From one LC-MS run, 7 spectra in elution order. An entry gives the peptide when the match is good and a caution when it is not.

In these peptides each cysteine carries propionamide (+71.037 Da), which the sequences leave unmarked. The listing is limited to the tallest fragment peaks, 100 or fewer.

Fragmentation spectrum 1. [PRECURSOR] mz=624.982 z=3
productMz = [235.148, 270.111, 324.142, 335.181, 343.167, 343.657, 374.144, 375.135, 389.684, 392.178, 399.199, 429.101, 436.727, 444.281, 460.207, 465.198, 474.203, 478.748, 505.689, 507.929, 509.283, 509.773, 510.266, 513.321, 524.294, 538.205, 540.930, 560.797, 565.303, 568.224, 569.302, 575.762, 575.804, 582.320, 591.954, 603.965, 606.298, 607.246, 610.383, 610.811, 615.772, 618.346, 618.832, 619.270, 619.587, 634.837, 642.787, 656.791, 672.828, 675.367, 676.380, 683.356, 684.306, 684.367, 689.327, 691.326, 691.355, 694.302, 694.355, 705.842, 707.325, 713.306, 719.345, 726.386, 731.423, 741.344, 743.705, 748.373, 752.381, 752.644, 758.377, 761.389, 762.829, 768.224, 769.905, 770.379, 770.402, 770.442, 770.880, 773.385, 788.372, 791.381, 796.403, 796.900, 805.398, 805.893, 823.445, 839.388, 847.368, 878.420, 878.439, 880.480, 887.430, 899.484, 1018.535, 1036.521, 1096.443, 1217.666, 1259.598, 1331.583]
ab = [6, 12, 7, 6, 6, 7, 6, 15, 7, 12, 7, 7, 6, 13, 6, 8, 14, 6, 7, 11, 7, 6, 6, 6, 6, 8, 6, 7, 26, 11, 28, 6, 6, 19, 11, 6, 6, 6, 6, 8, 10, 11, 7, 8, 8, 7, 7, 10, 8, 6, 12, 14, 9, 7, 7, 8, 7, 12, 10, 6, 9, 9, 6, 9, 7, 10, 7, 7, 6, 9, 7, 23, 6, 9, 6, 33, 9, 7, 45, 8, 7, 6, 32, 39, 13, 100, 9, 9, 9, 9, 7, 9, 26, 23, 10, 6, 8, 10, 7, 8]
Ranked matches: {"VYACEVTHQ(-nh3)GLSSPVTK": "moderate"}
What each peak is: 235.148: a2, 375.135: internal ACE, 444.281: y4, 474.203: internal ACEV, 509.773: y10-H2O++, 510.266: y10-NH3++, 569.302: y11++, 591.954: y16+++, 618.346: y6, 618.832: y12++, 683.356: y13++, 731.423: y7, 770.379: y14++, 770.442: y8-H2O, 770.880: y14++ iso1, 796.900: y15-H2O++, 805.893: y15++, 878.420: y16-H2O++, 887.430: y16++, 899.484: y9, 1018.535: y10-H2O

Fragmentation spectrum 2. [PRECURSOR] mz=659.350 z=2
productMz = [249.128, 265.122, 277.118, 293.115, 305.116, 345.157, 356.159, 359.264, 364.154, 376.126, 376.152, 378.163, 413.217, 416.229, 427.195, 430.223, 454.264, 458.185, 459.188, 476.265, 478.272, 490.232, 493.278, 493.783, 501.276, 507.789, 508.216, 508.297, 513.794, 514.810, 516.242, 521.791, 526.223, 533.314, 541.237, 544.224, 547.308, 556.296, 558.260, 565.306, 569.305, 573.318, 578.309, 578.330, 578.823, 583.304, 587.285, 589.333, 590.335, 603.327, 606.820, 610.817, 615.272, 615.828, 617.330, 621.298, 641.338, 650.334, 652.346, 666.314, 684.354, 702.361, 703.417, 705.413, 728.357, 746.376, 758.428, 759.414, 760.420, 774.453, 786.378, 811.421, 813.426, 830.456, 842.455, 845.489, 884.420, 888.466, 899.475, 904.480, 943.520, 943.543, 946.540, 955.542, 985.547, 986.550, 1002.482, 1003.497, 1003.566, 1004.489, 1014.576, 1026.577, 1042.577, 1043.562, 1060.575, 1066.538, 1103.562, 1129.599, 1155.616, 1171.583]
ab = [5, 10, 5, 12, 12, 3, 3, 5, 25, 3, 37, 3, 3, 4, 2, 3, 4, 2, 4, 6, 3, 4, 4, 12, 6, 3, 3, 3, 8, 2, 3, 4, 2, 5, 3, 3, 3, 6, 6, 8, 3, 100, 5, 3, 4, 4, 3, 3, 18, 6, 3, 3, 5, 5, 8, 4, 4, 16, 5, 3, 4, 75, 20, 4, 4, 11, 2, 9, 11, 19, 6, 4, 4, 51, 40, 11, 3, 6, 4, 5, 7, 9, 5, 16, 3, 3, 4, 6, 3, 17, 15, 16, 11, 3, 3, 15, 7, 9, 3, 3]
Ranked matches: unassigned

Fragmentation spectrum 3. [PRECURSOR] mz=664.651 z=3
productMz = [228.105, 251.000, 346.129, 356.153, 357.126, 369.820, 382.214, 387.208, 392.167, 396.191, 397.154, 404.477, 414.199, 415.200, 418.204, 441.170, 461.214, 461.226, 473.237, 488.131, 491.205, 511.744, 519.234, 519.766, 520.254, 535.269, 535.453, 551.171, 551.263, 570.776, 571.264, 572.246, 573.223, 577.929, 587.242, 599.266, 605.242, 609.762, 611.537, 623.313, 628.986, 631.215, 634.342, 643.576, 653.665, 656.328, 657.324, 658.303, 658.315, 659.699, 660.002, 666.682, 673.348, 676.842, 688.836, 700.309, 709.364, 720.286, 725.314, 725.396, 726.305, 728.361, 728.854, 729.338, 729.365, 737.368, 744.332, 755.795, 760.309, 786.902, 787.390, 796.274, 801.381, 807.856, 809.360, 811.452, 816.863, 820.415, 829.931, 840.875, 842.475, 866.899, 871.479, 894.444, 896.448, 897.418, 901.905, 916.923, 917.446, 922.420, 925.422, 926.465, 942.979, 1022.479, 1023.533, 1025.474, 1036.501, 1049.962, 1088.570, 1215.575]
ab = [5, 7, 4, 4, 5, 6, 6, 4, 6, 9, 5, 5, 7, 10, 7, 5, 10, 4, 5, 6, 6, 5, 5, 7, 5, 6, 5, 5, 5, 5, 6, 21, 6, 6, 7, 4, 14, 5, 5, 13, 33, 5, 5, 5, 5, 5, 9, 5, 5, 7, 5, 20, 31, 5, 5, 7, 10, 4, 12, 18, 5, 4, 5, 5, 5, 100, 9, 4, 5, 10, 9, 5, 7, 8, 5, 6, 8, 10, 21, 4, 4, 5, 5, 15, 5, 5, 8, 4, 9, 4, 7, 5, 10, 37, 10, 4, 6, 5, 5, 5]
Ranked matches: {"TAPSAGMQPQPSLCSSAMR with an M+1 precursor": "moderate"}
What each peak is: 511.744: y9++, 551.263: y5, 658.303: precursor-H2O+++, 725.314: y6, 744.332: b8, 809.360: y15-NH3++, 925.422: y8, 1022.479: y9

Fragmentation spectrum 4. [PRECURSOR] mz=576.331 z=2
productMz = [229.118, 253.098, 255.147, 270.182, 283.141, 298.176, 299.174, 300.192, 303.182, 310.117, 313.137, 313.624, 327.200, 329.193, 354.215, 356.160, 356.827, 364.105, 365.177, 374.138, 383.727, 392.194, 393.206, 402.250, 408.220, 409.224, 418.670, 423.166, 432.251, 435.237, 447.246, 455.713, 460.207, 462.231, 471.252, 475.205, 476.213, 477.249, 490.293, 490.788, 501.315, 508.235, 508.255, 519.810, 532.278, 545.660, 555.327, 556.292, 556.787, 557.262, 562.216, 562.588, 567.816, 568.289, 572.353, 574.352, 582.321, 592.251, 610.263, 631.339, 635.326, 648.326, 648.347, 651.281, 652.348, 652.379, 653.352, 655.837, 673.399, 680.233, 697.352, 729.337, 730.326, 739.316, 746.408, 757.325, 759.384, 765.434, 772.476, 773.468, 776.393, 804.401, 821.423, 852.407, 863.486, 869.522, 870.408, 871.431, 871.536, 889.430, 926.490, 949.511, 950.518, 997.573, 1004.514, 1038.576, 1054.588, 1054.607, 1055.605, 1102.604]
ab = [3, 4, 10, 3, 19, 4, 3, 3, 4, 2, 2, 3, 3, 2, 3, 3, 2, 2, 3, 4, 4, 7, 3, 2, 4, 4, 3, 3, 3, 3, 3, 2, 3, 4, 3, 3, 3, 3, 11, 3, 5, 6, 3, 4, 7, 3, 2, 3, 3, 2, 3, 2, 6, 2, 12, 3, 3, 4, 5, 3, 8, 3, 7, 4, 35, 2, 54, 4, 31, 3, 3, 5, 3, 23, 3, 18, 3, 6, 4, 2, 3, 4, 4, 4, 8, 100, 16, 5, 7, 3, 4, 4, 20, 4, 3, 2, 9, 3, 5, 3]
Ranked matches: {"PGQPVTAVVQR": "very strong"}
What each peak is: 255.147: a3, 270.182: internal AVV, 283.141: b3, 298.176: internal PVT, 303.182: y2, 402.250: y3, 462.231: b5-NH3, 490.293: y9-H2O++, 490.788: y9-NH3++, 501.315: y4, 555.327: y5-NH3, 567.816: precursor-NH3++, 572.353: y5, 673.399: y6, 772.476: y7, 869.522: y8, 997.573: y9, 1054.607: y10

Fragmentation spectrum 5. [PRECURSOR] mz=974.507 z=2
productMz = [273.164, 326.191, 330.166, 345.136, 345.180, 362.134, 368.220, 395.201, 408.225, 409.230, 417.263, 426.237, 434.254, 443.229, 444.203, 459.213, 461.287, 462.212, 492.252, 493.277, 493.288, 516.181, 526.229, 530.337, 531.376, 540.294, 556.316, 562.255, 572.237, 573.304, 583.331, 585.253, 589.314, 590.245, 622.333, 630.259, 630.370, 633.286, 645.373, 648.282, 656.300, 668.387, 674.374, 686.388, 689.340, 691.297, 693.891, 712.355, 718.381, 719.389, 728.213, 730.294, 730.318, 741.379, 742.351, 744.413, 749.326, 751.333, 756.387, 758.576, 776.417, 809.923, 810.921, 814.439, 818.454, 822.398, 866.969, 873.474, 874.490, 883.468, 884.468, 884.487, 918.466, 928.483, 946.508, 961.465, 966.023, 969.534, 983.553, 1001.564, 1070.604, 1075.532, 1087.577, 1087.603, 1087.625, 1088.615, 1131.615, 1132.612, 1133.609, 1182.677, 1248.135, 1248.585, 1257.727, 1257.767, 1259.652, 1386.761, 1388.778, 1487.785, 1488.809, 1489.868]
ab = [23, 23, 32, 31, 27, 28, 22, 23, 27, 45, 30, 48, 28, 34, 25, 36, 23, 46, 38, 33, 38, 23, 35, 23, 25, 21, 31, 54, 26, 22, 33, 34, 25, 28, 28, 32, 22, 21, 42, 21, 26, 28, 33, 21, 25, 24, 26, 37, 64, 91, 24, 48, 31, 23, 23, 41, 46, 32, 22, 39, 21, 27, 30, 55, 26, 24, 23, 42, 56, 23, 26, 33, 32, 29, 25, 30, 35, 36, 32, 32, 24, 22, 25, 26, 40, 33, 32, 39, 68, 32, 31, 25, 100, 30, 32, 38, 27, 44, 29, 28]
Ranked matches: {"TDIMTEGITIVEDINKR": "very strong"}
What each peak is: 330.166: b3, 417.263: y3, 530.337: y4, 562.255: b5, 645.373: y5, 691.297: b6, 693.891: y12++, 730.318: b7-H2O, 744.413: y13++, 756.387: y6-H2O, 809.923: y14++, 873.474: y7, 969.534: y8-NH3, 1070.604: y9-NH3, 1075.532: b10, 1087.603: y9, 1088.615: y9 iso1, 1182.677: y10-H2O, 1257.727: y11, 1386.761: y12, 1487.785: y13

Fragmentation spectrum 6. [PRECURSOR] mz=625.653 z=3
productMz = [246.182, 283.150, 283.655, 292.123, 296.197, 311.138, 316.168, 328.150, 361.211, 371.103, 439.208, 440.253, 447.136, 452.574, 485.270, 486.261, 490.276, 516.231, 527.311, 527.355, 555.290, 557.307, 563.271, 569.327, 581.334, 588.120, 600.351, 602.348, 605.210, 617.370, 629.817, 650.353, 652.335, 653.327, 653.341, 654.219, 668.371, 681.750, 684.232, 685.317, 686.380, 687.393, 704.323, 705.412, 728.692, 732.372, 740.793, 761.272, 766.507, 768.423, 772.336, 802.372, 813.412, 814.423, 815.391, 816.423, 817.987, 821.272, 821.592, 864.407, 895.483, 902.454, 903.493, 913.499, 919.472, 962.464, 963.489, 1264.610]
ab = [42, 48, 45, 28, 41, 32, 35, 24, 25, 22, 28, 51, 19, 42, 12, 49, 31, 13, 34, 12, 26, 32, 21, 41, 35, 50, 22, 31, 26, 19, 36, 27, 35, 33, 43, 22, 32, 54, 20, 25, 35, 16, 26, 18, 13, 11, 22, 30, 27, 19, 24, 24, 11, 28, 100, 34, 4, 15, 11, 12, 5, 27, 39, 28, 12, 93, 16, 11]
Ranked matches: {"N(deam)GLSLISQVFYYQDVK": "very strong"}
What each peak is: 246.182: y2, 361.211: y3, 486.261: b5, 581.334: b6-H2O, 629.817: y10-H2O++, 652.335: y5, 668.371: b7-H2O, 686.380: b7, 814.423: b8, 815.391: y6, 895.483: b9-H2O, 913.499: b9, 962.464: y7

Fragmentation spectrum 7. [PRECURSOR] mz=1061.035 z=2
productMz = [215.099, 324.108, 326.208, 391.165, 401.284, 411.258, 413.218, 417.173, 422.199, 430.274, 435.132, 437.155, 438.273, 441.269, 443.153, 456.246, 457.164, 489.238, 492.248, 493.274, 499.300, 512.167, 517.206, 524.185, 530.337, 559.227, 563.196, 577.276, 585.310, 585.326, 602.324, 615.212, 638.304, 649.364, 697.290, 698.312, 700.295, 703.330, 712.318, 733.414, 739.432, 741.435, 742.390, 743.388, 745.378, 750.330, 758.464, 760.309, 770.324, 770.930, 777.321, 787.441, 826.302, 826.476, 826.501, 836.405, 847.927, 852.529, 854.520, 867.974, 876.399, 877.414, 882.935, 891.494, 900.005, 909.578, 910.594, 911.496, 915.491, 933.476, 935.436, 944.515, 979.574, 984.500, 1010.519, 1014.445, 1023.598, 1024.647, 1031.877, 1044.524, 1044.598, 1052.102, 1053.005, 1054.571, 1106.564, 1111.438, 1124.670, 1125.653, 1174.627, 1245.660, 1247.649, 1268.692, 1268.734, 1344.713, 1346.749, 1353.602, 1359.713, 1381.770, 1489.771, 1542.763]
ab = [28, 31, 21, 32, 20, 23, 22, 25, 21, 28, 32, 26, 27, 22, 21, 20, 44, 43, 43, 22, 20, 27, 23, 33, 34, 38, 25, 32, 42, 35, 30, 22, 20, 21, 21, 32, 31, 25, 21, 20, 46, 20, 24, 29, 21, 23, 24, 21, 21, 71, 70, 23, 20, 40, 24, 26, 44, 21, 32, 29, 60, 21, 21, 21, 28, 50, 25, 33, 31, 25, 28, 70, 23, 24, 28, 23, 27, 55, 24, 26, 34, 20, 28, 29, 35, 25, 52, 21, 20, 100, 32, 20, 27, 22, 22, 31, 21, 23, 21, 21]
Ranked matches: {"(fo)-YMNSGPVVAMVWEGLNVVK": "very weak"}
What each peak is: 437.155: b3, 524.185: b4, 563.196: b5-H2O, 760.309: b7-NH3, 770.930: y14++, 777.321: b7, 876.399: b8, 944.515: y8, 1174.627: y10, 1245.660: y11, 1344.713: y12

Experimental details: Biological source: Homo sapiens. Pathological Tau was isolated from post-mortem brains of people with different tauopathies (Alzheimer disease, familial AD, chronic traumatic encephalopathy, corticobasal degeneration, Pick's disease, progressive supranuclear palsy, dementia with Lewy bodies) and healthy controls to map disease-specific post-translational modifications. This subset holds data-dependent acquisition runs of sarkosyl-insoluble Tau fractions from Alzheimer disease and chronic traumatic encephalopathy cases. Experimental condition: material: cerebral cortex; clinical group: Alzheimer disease; extract: sarkosyl-insoluble fraction. Enzyme: trypsin. Source instrument: timsTOF Pro.